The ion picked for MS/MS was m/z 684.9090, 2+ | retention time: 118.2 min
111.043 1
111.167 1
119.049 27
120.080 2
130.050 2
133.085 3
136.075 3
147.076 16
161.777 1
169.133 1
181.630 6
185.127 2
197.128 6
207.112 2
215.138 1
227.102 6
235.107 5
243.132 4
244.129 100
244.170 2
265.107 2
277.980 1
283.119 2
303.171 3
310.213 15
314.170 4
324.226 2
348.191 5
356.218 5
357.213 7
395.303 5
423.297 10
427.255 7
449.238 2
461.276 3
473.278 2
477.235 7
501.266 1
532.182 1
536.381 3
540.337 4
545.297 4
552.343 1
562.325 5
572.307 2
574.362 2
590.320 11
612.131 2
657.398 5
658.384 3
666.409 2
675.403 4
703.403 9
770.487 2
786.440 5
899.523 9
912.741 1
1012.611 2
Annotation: [(130.050, "y1-NH3"), (136.075, "immonium Y"), (147.076, "y1"), (169.133, "int. PV-CO"), (185.127, "int. AL"), (197.128, "int. PV"), (207.112, "a2"), (215.138, "int. LE-CO"), (227.102, "y2-NH3"), (235.107, "b2"), (243.132, "int. LE"), (244.129, "y2"), (310.213, "int. LPV"), (314.170, "int. ALE"), (324.226, "int. LLP"), (348.191, "b3"), (356.218, "int. LEL"), (357.213, "y3"), (423.297, "int. LLPV"), (427.255, "int. ALEL"), (449.238, "a4"), (477.235, "b4"), (552.343, "y5-NH3"), (562.325, "a5"), (572.307, "b5-H2O"), (590.320, "b5"), (675.403, "a6"), (703.403, "b6"), (899.523, "b8"), (1012.611, "b9")]
Likeliest peptide: YALELLPVILPQ (0.99)
Modifications: none | Chemical formula: C67H109N13O17 | Calculated monoisotopic mass: 1367.8064 Da | Precursor mass error: -2.2 ppm | Matched intensity: 73% | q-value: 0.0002 | Observed mass: 1367.803 Da | Cleavage: one end was not made by the enzyme

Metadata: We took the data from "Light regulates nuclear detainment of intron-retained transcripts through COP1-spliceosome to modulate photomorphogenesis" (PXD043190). Sample species: Arabidopsis thaliana. Sample details: genotype: DCS2 overexpression (YFP tag); treatment: immunoprecipitation bait DCS2 (YFP tag). Cleavage enzyme: trypsin. Instrument = Orbitrap Fusion; fragmentation = HCD.